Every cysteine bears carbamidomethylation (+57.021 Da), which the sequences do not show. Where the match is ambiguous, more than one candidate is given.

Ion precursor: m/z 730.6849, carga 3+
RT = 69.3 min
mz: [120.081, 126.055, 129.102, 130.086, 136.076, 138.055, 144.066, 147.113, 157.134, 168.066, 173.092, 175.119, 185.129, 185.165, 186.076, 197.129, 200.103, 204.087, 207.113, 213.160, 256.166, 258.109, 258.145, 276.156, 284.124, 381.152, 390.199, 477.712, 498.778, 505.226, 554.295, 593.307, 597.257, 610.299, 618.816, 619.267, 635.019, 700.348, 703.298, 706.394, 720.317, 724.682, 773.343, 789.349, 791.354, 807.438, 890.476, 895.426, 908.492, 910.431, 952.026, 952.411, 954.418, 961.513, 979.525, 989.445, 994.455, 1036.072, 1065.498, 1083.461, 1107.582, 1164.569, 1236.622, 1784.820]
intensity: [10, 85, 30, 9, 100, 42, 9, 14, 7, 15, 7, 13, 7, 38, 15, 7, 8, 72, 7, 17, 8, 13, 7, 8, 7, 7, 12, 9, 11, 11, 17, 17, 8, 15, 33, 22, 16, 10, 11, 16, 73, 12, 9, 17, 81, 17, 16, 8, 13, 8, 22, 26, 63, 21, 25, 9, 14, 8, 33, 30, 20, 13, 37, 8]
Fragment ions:
- 147.113: y1
- 276.156: y2
- 390.199: y3
- 505.226: y4
- 619.267: y5
- 720.317: y6
- 791.354: y7
- 954.418: y8
- 477.712: y8++
- 1083.461: y9
- 989.445: y17++
- 213.160: b2
- 593.307: b5
- 706.394: b6
- 807.438: b7
- 908.492: b8
- 979.525: b9
- 1107.582: b10
- 554.295: b10++
- 1236.622: b11
- 618.816: b11++
- 700.348: b12++
- 129.102: y1-H2O
- 130.086: y1-NH3
- 258.145: y2-H2O
- 773.343: y7-H2O
- 597.257: y10-H2O++
- 890.476: b8-H2O
- 961.513: b9-H2O
- 610.299: b11-NH3++
- 185.165: a2
- 724.682: parent-H2O+++
- 173.092: int TA
- 200.103: int AQ
- 258.109: int QE
- 381.152: int NEH
- 136.076: immonium Y
Suggested sequence: IVNEHLTTAQEYATNDNEK
How sure: 99%
Mods: none | Calculated monoisotopic mass: 2189.0237 Da | Share of listed intensity explained: 63% | Bonds covered: 15 of 18 | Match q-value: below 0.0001 | Source protein: Dipeptidyl peptidase 3 (101739960, A0A8R1WH64) | Position in protein: 298-316 | Protein's organism: Bombyx mori | Residues the ladder does not order: I1-V2, N3-H5

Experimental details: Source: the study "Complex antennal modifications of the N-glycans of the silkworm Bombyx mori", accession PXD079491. The biological source of the sample is Bombyx mori. Sample conditions: extract: HILIC glycopeptide enrichment, trypsin in-solution digest. For digestion, trypsin was used. Instrument used: Q Exactive HF. Fragmentation used: HCD.